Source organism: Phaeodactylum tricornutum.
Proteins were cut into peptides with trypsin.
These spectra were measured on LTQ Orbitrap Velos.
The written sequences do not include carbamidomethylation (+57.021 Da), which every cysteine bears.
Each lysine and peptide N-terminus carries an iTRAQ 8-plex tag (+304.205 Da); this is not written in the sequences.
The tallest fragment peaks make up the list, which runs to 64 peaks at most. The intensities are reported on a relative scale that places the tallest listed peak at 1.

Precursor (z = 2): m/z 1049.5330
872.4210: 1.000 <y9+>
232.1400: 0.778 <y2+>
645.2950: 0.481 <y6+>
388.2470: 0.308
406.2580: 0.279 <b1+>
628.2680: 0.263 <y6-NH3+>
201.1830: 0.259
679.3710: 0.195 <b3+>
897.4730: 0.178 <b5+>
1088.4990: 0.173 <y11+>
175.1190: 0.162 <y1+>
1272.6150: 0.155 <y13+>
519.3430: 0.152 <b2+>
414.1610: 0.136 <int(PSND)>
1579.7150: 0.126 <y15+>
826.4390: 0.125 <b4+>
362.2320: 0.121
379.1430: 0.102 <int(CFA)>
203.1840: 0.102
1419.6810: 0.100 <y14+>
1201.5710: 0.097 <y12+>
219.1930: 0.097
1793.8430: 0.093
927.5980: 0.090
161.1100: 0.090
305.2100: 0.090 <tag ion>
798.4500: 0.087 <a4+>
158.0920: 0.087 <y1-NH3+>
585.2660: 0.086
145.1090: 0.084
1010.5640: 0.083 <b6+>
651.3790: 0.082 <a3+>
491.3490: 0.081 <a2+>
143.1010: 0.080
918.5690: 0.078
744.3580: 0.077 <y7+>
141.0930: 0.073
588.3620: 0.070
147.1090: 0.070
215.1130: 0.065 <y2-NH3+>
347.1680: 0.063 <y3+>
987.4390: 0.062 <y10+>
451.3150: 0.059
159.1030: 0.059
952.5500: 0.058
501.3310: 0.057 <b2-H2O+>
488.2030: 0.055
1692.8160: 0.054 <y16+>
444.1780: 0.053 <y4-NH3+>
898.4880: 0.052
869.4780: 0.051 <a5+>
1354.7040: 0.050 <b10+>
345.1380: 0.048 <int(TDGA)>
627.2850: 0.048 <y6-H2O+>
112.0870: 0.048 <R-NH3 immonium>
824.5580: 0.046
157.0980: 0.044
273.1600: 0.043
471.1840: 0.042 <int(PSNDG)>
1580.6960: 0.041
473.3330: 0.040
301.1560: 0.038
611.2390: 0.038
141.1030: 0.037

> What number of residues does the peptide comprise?
17 residues in total.

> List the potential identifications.
TLCFAITDGAVPSNDGR
Probability: 99%

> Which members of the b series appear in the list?
b1, b2, b3, b4, b5, b6 and b10.

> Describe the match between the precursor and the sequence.
Error in ppm: +2.2 (calculated m/z 1049.5307).

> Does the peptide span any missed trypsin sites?
No missed sites.